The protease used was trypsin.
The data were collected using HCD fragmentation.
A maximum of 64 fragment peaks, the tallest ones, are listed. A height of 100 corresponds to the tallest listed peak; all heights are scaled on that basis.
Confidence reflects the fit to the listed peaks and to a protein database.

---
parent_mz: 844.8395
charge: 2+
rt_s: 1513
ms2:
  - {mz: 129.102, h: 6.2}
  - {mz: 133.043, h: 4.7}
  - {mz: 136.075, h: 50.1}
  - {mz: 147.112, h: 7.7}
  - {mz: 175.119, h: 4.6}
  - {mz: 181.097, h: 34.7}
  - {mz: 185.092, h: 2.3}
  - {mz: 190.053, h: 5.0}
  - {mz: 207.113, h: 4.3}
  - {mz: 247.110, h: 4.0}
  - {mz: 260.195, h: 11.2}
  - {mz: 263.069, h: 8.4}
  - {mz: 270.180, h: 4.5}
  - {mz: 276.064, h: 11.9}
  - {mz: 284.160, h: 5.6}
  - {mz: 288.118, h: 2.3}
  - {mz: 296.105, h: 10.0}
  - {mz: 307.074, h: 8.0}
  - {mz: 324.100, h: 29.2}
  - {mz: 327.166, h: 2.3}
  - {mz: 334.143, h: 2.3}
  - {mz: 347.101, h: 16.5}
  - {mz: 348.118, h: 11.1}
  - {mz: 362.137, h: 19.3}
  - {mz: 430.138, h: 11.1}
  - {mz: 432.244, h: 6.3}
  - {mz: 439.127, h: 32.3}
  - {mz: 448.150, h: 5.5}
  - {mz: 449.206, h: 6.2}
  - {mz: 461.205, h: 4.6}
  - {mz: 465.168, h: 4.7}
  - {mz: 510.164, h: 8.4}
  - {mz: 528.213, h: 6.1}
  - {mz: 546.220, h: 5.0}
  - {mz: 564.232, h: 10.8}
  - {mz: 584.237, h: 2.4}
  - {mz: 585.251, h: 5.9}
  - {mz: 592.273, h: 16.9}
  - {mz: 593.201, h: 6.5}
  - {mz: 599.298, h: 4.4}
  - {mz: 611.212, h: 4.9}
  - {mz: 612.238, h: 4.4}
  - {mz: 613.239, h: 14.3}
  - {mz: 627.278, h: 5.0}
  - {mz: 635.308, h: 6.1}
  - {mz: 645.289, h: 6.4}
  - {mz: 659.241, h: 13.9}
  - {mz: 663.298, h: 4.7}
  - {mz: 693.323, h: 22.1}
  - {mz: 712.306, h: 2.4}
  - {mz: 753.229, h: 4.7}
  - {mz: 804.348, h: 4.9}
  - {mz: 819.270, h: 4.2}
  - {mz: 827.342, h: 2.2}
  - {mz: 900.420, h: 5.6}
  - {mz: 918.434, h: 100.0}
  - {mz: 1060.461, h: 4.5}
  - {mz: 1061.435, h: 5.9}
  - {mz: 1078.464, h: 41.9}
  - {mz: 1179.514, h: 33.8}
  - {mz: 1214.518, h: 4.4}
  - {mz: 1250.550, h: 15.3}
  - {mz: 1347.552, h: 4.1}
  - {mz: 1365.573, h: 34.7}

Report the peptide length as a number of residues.
A total of 14 residues.

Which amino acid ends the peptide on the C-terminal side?
Lysine, written K.

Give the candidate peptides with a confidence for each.
  YC[Carbamidomethyl]DATC[Carbamidomethyl]PQTC[Carbamidomethyl]GDLK (prob. 0.99)

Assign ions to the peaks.
y1-H2O = 129.102; imm C(cam) = 133.043; imm Y = 136.075; y1 = 147.112; y2 = 260.195; internal C[Carbamidomethyl]D = 276.064; internal DAT = 288.118; a2 = 296.105; b2 = 324.100; internal PQT = 327.166; internal C[Carbamidomethyl]DA = 347.101; y4 = 432.244; b3 = 439.127; internal C[Carbamidomethyl]DAT = 448.150; b4 = 510.164; y5 = 592.273; b5-H2O = 593.201; b5 = 611.212; internal PQTC[Carbamidomethyl]GD = 659.241; y6 = 693.323; b6-H2O = 753.229; y7-NH3 = 804.348; y8-H2O = 900.420; y8 = 918.434; y9-H2O = 1060.461; y9-NH3 = 1061.435; y9 = 1078.464; y10 = 1179.514; y11 = 1250.550; y12-H2O = 1347.552; y12 = 1365.573

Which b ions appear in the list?
b2, b3, b4 and b5.

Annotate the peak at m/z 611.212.
The peak at m/z 611.212 is assigned to b5, which represents the first 5 residues (YCDAT), charge 1+.

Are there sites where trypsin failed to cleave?
No site was missed.